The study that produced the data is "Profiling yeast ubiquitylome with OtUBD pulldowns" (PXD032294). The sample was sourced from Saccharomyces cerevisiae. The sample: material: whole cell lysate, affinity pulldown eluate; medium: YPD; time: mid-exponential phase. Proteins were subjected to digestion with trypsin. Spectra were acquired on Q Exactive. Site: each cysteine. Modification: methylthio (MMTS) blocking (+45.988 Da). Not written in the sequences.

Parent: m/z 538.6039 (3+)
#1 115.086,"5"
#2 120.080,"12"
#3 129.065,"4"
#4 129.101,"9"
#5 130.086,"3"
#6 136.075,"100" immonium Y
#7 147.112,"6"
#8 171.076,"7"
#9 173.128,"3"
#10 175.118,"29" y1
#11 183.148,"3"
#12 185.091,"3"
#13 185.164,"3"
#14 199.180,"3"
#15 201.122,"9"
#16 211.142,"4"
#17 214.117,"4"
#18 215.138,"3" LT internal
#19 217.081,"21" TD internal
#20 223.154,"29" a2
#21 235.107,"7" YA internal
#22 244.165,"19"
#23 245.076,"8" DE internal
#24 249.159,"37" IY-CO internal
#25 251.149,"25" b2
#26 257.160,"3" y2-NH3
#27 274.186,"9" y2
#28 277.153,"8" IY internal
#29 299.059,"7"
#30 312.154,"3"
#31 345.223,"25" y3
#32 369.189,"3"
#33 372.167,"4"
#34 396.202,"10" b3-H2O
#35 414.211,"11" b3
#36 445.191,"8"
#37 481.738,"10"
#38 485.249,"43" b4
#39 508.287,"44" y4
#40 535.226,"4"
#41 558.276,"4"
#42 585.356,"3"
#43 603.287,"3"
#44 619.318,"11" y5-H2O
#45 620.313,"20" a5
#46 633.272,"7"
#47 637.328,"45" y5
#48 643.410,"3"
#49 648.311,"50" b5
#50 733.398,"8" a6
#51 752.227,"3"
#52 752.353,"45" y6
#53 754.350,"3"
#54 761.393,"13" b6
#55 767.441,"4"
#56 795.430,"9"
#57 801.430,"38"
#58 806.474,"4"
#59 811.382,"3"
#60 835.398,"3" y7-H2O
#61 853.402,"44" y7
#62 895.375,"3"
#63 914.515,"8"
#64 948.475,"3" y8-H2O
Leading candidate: HIYAYLTDEYAVR [firm, 99%]
Modifications: none
Matched intensity: 74%
Bonds covered: 11 of 12
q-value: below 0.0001
Source protein: Translation initiation factor eIF2B subunit epsilon (GCD6, P32501)
Organism: Saccharomyces cerevisiae
Precursor neutral mass: 1612.790 Da
Order not fixed by the main ion series: H1-I2